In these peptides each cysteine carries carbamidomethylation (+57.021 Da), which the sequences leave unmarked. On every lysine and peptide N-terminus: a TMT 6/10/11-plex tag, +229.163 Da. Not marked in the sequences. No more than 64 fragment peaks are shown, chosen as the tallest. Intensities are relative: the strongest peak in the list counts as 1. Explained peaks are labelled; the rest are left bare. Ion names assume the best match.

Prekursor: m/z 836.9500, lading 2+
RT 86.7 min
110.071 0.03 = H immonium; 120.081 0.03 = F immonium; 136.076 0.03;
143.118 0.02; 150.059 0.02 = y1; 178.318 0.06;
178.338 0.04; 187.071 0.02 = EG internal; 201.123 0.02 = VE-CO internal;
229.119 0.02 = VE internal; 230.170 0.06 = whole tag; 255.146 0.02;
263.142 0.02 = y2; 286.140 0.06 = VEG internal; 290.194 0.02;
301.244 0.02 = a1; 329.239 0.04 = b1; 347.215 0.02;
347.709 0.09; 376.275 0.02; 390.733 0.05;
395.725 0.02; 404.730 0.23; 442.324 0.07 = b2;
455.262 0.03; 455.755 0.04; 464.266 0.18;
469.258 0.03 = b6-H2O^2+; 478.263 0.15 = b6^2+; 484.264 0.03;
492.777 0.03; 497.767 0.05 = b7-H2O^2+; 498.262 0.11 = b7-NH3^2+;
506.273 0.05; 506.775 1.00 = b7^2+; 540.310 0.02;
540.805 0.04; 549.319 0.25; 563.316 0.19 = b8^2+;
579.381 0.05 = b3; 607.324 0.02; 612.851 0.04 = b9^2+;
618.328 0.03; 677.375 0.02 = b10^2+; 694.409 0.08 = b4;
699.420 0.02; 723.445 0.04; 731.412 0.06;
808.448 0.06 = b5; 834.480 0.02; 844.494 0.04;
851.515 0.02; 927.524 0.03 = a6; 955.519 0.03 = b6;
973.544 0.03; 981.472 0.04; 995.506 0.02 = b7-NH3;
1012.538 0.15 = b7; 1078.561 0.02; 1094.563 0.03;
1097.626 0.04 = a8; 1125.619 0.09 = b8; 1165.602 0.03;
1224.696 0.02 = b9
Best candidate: VIHDNFGIVEGLM, probability 99%
Monoisotopic mass: 1671.8857 Da; Intensity explained: 60%; Bond coverage: 12 of 12; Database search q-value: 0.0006; Protein match: Glyceraldehyde-3-phosphate dehydrogenase (GAPDH, P04406); Location: 163-175

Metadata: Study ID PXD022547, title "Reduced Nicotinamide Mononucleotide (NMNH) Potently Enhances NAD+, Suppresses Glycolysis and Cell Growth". Species: Homo sapiens. The sample: material: cultured cells. Cleavage enzyme: trypsin. The spectra come from Orbitrap Fusion Lumos, and fragmentation was by HCD.